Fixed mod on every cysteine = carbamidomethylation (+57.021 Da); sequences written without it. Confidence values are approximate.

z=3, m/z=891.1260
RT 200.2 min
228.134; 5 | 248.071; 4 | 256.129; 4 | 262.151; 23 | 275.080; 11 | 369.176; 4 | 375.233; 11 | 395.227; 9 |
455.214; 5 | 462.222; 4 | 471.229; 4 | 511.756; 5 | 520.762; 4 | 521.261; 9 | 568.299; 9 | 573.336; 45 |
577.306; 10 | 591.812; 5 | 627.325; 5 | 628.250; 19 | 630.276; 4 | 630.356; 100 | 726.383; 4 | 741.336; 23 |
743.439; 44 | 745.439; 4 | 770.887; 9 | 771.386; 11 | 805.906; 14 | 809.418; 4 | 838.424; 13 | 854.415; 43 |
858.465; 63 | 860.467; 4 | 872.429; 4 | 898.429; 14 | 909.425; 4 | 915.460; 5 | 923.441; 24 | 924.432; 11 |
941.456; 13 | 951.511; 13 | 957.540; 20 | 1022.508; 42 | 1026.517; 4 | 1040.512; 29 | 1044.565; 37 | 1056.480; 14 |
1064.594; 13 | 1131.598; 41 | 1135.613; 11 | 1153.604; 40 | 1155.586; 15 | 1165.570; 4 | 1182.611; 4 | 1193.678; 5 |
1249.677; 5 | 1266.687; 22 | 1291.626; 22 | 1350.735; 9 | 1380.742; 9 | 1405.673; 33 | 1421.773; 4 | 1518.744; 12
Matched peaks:
* 262.151 = y2 +SR
* 375.233 = y3 +L
* 573.336 = y5 +PT
* 630.356 = y6 +G
* 743.439 = y7 +L
* 858.465 = y8 +D
* 957.540 = y9 +V
* 1044.565 = y10 +S
* 1131.598 = y11 +S
* 1291.626 = y12 +C
* 1405.673 = y13 +N
* 1518.744 = y14 +L
* 248.071 = b2 +SC
* 628.250 = b6
* 741.336 = b7 +L
* 854.415 = b8 +L
* 941.456 = b9 +S
* 471.229 = b9²⁺
* 1040.512 = b10 +V
* 520.762 = b10²⁺
* 1153.604 = b11 +L
* 577.306 = b11²⁺
* 1266.687 = b12 +L
* 1380.742 = b13 +N
* 770.887 = b14²⁺ +C
* 923.441 = b9-H2O
* 462.222 = b9-H2O²⁺
* 1022.508 = b10-H2O
* 511.756 = b10-H2O²⁺
* 568.299 = b11-H2O²⁺
* 228.134 = internal-LN
* 256.129 = internal-GPT
* 275.080 = internal-NC
* 771.386 = b14²⁺ M+1
Rank 1: SCATHALLSVLLNCSSVDLGPTLSR
Probability correct: 0.99
Runners-up: none found
Modifications: only the fixed ones
Monoisotopic mass: 2670.3469 Da
Precursor mass error: +3.5 ppm
Share of listed intensity explained: 78%
Bonds covered: 18 of 24
Species: Homo sapiens
Observed mass: 2670.356 Da
Residues whose order the peaks leave open: S1-C2, A3-A6, P21-T22, S24-R25

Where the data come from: Source organism: Homo sapiens. Sample conditions: strain: LoVo. Dissociation method: HCD.